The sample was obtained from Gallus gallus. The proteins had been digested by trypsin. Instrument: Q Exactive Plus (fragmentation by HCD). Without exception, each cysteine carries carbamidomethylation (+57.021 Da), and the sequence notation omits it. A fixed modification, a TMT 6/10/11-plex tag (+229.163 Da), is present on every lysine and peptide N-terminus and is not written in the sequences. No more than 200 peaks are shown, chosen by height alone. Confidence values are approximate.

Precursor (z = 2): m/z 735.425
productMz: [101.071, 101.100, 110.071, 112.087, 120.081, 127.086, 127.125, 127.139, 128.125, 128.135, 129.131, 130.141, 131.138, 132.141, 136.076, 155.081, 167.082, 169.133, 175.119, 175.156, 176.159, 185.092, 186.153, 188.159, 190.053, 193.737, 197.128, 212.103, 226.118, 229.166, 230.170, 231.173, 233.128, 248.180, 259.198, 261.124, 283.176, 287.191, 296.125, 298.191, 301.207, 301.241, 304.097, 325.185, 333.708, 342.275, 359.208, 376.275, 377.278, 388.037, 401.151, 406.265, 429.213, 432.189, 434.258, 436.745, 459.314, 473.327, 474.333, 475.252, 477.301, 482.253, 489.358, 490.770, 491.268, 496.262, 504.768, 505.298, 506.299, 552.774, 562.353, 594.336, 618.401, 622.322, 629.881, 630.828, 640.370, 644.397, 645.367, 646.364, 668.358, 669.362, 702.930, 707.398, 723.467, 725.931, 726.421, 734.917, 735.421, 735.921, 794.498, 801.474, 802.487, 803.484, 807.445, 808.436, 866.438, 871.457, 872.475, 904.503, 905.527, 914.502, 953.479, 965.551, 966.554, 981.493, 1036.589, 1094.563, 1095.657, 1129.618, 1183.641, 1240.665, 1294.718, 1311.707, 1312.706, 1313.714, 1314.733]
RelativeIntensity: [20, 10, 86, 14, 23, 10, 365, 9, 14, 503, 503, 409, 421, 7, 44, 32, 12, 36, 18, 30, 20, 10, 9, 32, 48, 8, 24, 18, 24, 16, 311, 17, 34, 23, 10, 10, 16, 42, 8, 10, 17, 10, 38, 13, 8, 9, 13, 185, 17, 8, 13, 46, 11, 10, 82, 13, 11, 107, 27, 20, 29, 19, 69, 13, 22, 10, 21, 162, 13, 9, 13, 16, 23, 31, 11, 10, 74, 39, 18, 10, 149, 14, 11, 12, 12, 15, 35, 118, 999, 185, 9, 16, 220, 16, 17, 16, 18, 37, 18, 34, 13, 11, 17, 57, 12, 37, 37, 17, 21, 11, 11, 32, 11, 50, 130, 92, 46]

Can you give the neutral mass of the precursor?
1468.835 Da, from (m/z − 1.00728) × 2.

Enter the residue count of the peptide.
Residue count: 9.

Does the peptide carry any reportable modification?
No.

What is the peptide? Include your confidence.
GFAYPSELK
Confidence: firm
Next best: none

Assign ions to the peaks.
376.275 y1 | 489.358 y2 | 618.401 y3 | 802.487 y5 | 965.551 y6 | 1036.589 y7 | 1183.641 y8 | 287.191 b1 | 434.258 b2 | 505.298 b3 | 668.358 b4 | 981.493 b7 | 1094.563 b8 | 259.198 a1 | 406.265 a2 | 477.301 a3 | 726.421 p-18^2+ | 735.421 p^2+ | 120.081 imm. F | 136.076 imm. Y | 230.170 whole tag | 127.125 reporter | 127.139 reporter | 128.125 reporter | 128.135 reporter | 129.131 reporter | 130.141 reporter | 131.138 reporter | 132.141 reporter isotope | 231.173 whole tag isotope | 377.278 y1 isotope | 506.299 b3 isotope | 669.362 b4 isotope | 735.921 p^2+ isotope | 803.484 y5 isotope | 966.554 y6 isotope

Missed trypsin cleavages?
The peptide contains none.

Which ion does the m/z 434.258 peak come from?
The signal at m/z 434.258 is annotated b2: the first 2 residues (GF), charge 1+.